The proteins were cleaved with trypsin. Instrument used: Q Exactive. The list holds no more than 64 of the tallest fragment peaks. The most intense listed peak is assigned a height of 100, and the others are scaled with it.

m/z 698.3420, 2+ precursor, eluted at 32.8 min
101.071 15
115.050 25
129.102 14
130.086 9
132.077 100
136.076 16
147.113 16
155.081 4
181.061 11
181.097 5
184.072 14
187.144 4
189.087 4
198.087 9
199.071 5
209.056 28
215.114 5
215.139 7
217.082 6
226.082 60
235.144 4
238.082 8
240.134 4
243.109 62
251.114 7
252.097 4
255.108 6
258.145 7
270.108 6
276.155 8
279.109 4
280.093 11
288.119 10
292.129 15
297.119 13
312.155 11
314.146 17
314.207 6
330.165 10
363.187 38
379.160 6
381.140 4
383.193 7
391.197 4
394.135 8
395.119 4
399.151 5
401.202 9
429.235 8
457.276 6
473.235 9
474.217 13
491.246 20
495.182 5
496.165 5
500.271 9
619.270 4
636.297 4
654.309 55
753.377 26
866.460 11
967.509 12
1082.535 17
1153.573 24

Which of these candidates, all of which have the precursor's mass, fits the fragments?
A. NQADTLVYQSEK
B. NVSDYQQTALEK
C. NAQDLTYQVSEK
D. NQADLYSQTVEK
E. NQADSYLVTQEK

A fits best.

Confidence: 0.99
Fragment matches: 101.07 = Imm-Q | 129.10 = y1-H2O | 130.09 = y1-NH3 | 136.08 = Imm-Y | 147.11 = y1 | 187.14 = TL-CO internal | 189.09 = DT-CO internal | 199.07 = DT-H2O internal | 215.11 = a2 | 215.14 = TL internal | 217.08 = DT internal | 226.08 = b2-NH3 | 243.11 = b2 | 258.15 = y2-H2O | 270.11 = ADT-H2O internal | 276.16 = y2 | 288.12 = ADT internal | 292.13 = YQ internal | 297.12 = b3-NH3 | 312.16 = DTL-H2O internal | 314.15 = b3 | 314.21 = TLV internal | 330.17 = DTL internal | 363.19 = y3 | 379.16 = YQS internal | 391.20 = VYQ internal | 401.20 = ADTL internal | 429.24 = DTLV internal | 473.24 = y4-H2O | 474.22 = y4-NH3 | 491.25 = y4 | 636.30 = y5-H2O | 654.31 = y5 | 753.38 = y6 | 866.46 = y7 | 967.51 = y8 | 1082.54 = y9 | 1153.57 = y10